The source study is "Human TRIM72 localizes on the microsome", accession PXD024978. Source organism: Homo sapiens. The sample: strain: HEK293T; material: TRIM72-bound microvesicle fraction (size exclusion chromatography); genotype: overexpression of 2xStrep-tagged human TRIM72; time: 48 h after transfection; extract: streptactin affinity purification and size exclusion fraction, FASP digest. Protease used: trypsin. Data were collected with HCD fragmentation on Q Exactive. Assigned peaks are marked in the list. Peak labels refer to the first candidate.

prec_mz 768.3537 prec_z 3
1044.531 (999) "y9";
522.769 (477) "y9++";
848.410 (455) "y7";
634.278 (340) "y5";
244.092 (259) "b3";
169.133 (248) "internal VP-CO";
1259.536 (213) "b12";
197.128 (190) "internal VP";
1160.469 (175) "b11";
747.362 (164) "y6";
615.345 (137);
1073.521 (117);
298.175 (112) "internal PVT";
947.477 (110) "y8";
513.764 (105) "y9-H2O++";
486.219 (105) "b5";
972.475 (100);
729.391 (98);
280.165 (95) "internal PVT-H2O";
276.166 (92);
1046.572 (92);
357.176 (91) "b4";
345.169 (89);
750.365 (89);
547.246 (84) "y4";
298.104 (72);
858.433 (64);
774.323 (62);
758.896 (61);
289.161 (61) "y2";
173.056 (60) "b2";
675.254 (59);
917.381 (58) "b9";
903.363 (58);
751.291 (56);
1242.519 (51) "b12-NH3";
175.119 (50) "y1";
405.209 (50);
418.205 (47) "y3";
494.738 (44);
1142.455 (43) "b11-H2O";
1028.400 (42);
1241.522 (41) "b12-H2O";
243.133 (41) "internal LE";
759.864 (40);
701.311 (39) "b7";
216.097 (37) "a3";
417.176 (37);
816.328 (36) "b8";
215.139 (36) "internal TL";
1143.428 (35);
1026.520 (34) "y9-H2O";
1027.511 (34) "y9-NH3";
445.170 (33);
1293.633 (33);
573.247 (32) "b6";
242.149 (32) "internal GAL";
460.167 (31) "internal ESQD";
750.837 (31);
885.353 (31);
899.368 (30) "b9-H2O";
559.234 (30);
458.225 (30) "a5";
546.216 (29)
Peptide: DGALESQDTENVPVTLSEENR
Confidence in the match: good, 90%
Backbone bonds with an ion: 18 of 20
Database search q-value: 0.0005
Source protein: ATP-binding cassette sub-family C member 4 (ABCC4, O15439)
Taxon: Homo sapiens